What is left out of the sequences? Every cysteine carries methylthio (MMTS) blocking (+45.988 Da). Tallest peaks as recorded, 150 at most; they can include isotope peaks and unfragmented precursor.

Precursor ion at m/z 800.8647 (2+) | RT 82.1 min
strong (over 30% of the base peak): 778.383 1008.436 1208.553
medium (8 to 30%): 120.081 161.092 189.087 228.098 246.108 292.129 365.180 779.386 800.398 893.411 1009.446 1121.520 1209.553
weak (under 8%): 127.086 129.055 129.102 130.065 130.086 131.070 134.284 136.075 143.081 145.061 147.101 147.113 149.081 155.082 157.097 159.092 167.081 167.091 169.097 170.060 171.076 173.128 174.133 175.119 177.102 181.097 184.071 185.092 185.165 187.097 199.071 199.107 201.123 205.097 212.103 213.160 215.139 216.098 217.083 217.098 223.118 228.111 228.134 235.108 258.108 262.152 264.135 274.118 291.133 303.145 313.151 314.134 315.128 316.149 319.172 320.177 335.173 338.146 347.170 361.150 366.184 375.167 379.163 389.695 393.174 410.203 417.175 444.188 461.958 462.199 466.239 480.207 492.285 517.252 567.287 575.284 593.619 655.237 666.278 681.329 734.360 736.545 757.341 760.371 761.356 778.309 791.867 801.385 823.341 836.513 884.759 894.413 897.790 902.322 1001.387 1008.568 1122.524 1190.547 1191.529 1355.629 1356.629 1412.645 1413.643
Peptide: TSGFSLDDPNTFGSR
Posterior probability: 99%
Alternative assignments: n/a
PTMs: none
Chemical formula: C68H101N19O26
Calculated monoisotopic mass: 1599.7165 Da
Matched intensity: 76%
Bonds covered: 13 of 14
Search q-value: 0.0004
Protein: Histidine kinase/HSP90-like ATPase domain-containing protein (AXG93_4689s1050, A0A176WK91)
Annotated peaks: 778.383 y7, 1008.436 y9, 1208.553 y11, 779.386 y7 13C, 228.098 b3-18, 120.081 imm. F, 893.411 y8, 1121.520 y10, 246.108 b3, 1209.553 y11 13C, 292.129 int. SGF, 365.180 a4, 189.087 b2, 161.092 a2, 1009.446 y9 13C, 177.102 int. GF-28, 319.172 y3, 1122.524 y10 13C, 171.076 b2-18, 466.239 y4, 1412.645 y13, 761.356 y7-17, 274.118 int. SGF-18, 894.413 y8 13C, 175.119 y1, 173.128 int. SL-28, 567.287 y5, 462.199 b5-18, 201.123 int. SL, 205.097 int. GF, 1413.643 y13 13C, 316.149 int. SLD, 1356.629 y12 13C, 262.152 y2, 216.098 int. NT, 389.695 y7^2, 1355.629 y12, 145.061 int. SG, 575.284 b6-18, 212.103 int. PN, 681.329 y6, 760.371 y7-18, 1190.547 y11-18, 375.167 b4-18, 1191.529 y11-17, 235.108 int. FS, 217.098 int. FS-18, 823.341 b8, 393.174 b4, 313.151 int. PNT, 480.207 b5, 379.163 int. SGFS, 174.133 int. SL-28 13C, 366.184 a4 13C, 320.177 y3 13C

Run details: The sample was obtained from Marchantia polymorpha. The peptides result from digestion with trypsin. Instrument: Orbitrap Exploris 480 (fragmentation by HCD).